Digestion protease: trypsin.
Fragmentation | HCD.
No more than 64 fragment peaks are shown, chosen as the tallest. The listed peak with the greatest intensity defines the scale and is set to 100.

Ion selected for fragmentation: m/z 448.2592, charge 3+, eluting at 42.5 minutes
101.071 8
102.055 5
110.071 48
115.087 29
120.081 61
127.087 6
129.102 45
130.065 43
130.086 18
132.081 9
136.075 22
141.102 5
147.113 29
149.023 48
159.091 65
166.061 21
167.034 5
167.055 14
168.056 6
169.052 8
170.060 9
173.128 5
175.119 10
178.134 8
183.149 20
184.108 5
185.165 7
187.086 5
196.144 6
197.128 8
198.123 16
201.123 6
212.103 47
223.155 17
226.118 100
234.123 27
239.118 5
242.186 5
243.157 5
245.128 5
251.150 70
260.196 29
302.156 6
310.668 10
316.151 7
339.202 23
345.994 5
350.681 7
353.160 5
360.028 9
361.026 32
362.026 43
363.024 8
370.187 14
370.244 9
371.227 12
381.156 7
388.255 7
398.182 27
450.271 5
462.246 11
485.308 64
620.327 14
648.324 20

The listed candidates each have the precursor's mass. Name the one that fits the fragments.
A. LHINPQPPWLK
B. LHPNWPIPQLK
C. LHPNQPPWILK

LHPNWPIPQLK, candidate B. For the b and y ions, the match counts are 3 for A, 8 for B and 4 for C.

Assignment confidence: high, 99%
Ions assigned: b2 (251.150), imm W (159.091), y4 (485.308), imm H (110.071), y1-H2O (129.102), y2 (260.196), y1 (147.113), internal PNW (398.182), internal IPQ (339.202), b5 (648.324), y1-NH3 (130.086), a2 (223.155), a5 (620.327), y3-NH3 (371.227), b4 (462.246), y3-H2O (370.244), imm Q (101.071), b5-NH3²⁺ (316.151), y3 (388.255), y2-H2O (242.186), y4²⁺ (243.157)